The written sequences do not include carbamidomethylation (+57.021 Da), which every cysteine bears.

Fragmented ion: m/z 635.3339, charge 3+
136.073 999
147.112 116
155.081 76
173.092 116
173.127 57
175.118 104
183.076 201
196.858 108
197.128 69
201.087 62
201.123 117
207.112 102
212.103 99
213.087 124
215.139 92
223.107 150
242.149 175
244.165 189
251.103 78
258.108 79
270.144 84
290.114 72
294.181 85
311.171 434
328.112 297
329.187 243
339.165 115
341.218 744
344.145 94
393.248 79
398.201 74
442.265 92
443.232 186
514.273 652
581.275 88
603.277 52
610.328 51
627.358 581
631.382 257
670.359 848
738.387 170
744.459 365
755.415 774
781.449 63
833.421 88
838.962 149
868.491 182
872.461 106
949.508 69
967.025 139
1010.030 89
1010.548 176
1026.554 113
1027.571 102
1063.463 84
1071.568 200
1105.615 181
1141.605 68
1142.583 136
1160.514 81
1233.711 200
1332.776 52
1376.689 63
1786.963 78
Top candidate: GAISSISFDGTIQLANGPR, 99%
Modifications: none
Chemical formula: C82H134N24O28
Theoretical neutral mass: 1902.9799 Da
Precursor mass error: -0.0 ppm
Cleavages seen: 10 of 18
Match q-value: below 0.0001
Protein: Uncharacterized protein (SMACR_07603, A0A8S8ZY62)
Protein's organism: Sordaria macrospora
Residues the ladder does not order: G1-I3, S5-F8, G10-T11, N16-P18
Ions assigned:
175.118: y1
242.149: b3
311.171: b4-H2O
329.187: b4
398.201: b5-H2O
443.232: y4
514.273: y5
610.328: y6-NH3
627.358: y6
738.387: y7-NH3
755.415: y7
868.491: y8
1026.554: y10
1141.605: y11

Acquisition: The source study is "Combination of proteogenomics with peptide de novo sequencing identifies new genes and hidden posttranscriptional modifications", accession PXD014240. Source organism: Sordaria macrospora. Conditions of this sample: strain: R19027 (wild type); genotype: wild type; genome: PRJNA391581; material: mycelium; time: 7 days; medium: BMM liquid medium; method: trypsin digestion, pH 8. Digested with trypsin.